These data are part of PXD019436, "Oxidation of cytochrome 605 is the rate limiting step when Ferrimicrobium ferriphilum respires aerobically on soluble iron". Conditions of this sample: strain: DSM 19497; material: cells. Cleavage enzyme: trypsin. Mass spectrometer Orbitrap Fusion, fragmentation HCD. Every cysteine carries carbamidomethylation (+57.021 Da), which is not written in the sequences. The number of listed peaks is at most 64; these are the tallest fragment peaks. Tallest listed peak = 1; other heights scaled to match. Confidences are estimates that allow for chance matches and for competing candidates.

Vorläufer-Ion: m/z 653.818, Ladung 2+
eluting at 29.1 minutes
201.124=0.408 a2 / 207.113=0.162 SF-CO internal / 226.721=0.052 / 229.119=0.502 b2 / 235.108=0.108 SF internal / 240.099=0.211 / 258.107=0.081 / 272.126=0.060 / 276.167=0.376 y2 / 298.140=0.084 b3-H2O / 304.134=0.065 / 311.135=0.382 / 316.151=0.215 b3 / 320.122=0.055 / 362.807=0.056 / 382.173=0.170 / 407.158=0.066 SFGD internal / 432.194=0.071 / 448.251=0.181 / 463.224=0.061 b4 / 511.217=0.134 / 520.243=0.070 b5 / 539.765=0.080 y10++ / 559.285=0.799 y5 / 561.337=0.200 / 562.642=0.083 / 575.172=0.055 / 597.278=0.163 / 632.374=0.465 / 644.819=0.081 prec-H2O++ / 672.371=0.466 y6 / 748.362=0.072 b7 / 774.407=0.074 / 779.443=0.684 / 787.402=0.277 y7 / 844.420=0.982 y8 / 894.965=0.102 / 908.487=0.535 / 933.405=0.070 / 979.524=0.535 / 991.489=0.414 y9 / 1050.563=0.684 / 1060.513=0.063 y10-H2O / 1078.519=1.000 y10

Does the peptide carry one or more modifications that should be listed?
No, there is none to report.

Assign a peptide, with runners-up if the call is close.
VESFGDLPADTR (confidence 99%)

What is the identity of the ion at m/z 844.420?
The ion observed at m/z 844.420 is y8. It represents the last 8 residues (GDLPADTR), charge 1+.